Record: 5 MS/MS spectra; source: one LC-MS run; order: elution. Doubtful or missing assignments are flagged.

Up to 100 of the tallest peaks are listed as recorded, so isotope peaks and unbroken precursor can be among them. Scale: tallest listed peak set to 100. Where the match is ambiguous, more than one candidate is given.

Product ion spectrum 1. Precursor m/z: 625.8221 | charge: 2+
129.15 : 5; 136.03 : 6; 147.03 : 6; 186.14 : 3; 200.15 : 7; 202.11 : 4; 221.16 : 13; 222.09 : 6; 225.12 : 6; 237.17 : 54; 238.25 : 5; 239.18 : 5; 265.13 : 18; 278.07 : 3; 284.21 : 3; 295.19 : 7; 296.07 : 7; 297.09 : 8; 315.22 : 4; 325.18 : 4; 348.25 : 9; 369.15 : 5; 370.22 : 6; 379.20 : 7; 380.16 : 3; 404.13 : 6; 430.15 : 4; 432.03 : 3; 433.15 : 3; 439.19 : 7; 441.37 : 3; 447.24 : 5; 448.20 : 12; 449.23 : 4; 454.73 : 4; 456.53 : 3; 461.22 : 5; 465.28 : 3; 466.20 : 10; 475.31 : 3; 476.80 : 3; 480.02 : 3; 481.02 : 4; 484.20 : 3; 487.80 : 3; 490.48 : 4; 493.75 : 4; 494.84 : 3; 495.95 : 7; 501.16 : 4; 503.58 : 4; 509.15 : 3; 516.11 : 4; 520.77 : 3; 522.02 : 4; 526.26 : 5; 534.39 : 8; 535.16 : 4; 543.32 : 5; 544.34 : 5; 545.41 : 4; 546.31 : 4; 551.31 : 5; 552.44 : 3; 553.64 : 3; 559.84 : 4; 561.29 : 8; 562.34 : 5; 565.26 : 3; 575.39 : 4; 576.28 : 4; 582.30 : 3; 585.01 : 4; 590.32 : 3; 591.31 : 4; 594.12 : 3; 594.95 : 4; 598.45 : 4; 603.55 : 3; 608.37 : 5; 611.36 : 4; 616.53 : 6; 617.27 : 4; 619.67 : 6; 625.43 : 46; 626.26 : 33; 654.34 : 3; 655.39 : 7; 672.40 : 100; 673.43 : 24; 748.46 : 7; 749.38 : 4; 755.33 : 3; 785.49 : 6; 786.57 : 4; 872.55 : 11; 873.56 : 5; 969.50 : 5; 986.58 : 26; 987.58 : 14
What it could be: {"TYNSIPNINSK": 0.99}
Cleavages seen: 6 of 10
Ion assignments: 129.15 -> y1-H2O | 136.03 -> immonium Y | 237.17 -> a2 | 265.13 -> b2 | 348.25 -> y3 | 379.20 -> b3 | 448.20 -> b4-H2O | 461.22 -> y4 | 466.20 -> b4 | 561.29 -> b5-H2O | 655.39 -> y6-NH3 | 672.40 -> y6 | 673.43 -> y6 M+1 | 785.49 -> y7 | 786.57 -> y7 M+1 | 872.55 -> y8 | 873.56 -> y8 M+1 | 969.50 -> y9-NH3 | 986.58 -> y9 | 987.58 -> y9 M+1

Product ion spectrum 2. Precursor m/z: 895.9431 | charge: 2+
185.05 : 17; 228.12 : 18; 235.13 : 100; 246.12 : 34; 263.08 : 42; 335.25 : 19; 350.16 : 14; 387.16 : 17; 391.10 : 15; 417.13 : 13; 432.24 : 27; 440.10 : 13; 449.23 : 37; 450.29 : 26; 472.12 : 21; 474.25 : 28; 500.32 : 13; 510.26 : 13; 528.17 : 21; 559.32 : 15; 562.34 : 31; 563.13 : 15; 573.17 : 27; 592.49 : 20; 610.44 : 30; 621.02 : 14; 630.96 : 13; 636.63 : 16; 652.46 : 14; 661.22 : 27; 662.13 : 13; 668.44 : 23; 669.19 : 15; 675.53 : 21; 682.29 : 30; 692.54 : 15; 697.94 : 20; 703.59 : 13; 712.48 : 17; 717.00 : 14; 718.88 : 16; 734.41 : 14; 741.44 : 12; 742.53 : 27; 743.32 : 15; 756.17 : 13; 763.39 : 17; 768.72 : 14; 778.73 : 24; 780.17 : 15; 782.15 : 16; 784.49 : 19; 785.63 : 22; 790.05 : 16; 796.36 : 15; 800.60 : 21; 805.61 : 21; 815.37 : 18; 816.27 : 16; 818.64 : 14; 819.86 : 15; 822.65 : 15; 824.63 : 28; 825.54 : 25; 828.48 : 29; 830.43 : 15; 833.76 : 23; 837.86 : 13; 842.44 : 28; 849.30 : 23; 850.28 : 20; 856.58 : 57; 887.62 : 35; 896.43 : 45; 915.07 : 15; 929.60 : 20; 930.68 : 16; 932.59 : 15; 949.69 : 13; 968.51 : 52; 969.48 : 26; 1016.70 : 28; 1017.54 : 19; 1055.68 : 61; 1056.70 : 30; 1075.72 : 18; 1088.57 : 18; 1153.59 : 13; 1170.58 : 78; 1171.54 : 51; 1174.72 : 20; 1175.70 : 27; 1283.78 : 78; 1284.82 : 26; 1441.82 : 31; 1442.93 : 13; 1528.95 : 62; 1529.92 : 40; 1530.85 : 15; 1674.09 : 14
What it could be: {"VYSGTLN(+0.98)SGSYVLNSTK": 0.90, "VYSGTLNSGSYVLN(+0.98)STK": 0.05}
The peaks do not settle the modification site.
Cleavages seen: 10 of 16
Ion assignments under the best match: 235.13 -> a2 | 263.08 -> b2 | 335.25 -> y3 | 350.16 -> b3 | 432.24 -> y4-NH3 | 449.23 -> y4 | 562.34 -> y5 | 824.63 -> y7 | 968.51 -> y9 | 969.48 -> y9 M+1 | 1055.68 -> y10 | 1056.70 -> y10 M+1 | 1153.59 -> y11-NH3 | 1170.58 -> y11 | 1171.54 -> y11 M+1 | 1283.78 -> y12 | 1284.82 -> y12 M+1 | 1441.82 -> y14 | 1442.93 -> y14 M+1 | 1528.95 -> y15 | 1529.92 -> y15 M+1

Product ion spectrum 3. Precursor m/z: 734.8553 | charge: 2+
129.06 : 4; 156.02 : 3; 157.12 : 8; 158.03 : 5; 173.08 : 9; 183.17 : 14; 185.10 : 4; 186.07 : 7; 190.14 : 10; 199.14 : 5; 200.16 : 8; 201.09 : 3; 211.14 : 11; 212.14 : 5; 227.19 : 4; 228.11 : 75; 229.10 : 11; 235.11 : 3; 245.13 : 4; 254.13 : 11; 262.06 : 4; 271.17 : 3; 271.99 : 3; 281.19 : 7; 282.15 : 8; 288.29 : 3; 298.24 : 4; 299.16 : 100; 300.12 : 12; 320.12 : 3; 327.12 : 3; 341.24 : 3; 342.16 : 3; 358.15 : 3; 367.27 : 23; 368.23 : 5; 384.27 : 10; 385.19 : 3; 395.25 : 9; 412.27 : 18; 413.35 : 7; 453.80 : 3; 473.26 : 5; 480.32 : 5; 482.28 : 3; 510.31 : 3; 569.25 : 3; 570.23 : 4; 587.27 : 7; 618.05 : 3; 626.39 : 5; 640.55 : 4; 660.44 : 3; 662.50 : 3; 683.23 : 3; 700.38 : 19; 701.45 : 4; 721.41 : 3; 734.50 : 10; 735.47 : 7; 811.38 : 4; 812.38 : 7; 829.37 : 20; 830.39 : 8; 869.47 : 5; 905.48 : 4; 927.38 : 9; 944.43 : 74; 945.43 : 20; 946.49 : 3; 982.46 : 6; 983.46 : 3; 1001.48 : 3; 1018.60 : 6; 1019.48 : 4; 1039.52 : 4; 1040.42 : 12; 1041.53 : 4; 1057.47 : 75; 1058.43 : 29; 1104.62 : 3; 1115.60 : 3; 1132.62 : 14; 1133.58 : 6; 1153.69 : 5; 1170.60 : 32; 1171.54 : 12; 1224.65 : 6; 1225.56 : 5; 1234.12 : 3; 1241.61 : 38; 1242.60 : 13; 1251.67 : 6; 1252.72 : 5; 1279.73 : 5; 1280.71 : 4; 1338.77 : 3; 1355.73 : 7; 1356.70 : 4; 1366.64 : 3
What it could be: unassigned

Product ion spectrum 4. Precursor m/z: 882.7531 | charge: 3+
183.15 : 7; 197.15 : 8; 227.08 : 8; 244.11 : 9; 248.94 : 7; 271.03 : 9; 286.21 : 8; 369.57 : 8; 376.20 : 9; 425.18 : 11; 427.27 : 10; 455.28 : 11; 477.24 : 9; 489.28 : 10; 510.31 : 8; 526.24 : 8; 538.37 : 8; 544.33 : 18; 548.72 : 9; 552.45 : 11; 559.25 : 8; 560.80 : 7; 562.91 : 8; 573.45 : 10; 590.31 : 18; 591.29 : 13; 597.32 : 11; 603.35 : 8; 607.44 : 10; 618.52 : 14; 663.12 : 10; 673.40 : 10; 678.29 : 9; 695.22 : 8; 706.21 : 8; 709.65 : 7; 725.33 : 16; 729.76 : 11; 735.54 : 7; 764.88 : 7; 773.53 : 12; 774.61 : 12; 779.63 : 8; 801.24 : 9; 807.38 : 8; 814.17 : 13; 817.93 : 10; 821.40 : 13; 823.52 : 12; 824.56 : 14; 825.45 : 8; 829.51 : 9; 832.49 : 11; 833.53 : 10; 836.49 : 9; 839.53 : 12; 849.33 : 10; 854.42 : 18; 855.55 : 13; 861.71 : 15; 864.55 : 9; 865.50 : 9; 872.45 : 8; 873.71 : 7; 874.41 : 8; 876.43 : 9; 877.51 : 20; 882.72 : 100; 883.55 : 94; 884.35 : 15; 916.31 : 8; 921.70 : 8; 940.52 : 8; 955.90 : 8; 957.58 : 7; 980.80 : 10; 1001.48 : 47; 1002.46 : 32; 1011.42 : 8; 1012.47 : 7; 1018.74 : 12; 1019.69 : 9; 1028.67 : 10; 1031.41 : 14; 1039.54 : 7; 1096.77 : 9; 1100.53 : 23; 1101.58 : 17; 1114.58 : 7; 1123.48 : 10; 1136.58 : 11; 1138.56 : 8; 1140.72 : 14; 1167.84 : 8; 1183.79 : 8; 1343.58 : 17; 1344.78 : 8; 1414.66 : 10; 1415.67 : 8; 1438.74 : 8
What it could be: {"YKGQIPIW(+31.99)DVANEVFEENGSYR": 0.55}
Ion assignments: 425.18 -> y3 | 477.24 -> b4 | 590.31 -> b5 | 709.65 -> b12 2+ | 725.33 -> y6 | 823.52 -> b14 2+ | 854.42 -> y7 | 855.55 -> y7 M+1 | 980.80 -> y16 2+ | 1001.48 -> y8 | 1002.46 -> y8 M+1 | 1100.53 -> y9 | 1101.58 -> y9 M+1 | 1343.58 -> y11 | 1344.78 -> y11 M+1 | 1414.66 -> y12 | 1415.67 -> y12 M+1

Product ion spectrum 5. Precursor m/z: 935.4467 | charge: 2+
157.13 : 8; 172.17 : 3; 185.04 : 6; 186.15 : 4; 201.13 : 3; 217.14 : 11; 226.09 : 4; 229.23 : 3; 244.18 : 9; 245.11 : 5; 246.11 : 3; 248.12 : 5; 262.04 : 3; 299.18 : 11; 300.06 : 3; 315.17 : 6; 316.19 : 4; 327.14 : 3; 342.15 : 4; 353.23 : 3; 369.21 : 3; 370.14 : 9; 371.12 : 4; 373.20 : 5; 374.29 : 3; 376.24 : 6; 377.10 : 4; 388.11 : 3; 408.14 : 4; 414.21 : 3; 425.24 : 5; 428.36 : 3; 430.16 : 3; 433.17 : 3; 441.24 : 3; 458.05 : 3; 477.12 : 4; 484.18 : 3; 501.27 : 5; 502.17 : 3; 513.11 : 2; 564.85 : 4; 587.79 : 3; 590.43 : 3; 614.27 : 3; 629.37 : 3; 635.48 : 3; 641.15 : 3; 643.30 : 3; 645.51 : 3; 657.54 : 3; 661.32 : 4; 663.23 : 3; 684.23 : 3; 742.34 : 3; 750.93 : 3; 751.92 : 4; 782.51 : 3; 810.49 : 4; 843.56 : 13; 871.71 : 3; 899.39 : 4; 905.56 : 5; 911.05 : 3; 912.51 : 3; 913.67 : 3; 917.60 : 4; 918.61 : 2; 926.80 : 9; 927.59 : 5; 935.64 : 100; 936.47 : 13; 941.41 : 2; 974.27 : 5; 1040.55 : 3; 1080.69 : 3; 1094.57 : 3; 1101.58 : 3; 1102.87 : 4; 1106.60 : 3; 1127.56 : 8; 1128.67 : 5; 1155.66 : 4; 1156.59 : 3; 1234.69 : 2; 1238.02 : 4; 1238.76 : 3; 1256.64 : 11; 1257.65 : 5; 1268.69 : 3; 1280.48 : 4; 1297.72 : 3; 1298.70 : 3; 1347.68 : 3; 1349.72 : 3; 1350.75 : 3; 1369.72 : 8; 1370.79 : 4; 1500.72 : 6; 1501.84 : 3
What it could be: {"ALNAMLESVEEALTGGDK, carrying a sodium ion in place of a proton (+21.982 Da) at an undetermined site": 0.90}
Ion assignments: 157.13 -> a2 | 185.04 -> b2 | 262.04 -> y2 | 299.18 -> b3 | 353.23 -> b4-NH3 | 370.14 -> b4 | 376.24 -> y4 | 477.12 -> y5 | 484.18 -> b5-NH3 | 501.27 -> b5 | 590.43 -> y6 | 614.27 -> b6 | 661.32 -> y7 | 750.93 -> y14 2+ | 843.56 -> y16 2+ | 912.51 -> b9-NH3 | 926.80 -> precursor-H2O 2+ | 941.41 -> y9 | 1040.55 -> y10 | 1127.56 -> y11 | 1128.67 -> y11 M+1 | 1256.64 -> y12 | 1257.65 -> y12 M+1 | 1280.48 -> b12 | 1369.72 -> y13 | 1370.79 -> y13 M+1 | 1500.72 -> y14 | 1501.84 -> y14 M+1

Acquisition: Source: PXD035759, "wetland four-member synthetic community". Sample conditions: organism: Ruminiclostridium cellulolyticum + Desulfovibrio vulgaris + Methanospirillum hungatei + Methanosaeta concilii; strain: H10 + Hildenborough + JF-1 + GP6; material: cells (quad-culture cell pellet); medium: modified VM medium with 10 g/L cellulose. The proteins were cleaved with trypsin. Instrument: LTQ Orbitrap Elite, HCD. Fragments were measured at unit resolution, so match them within 0.5 m/z.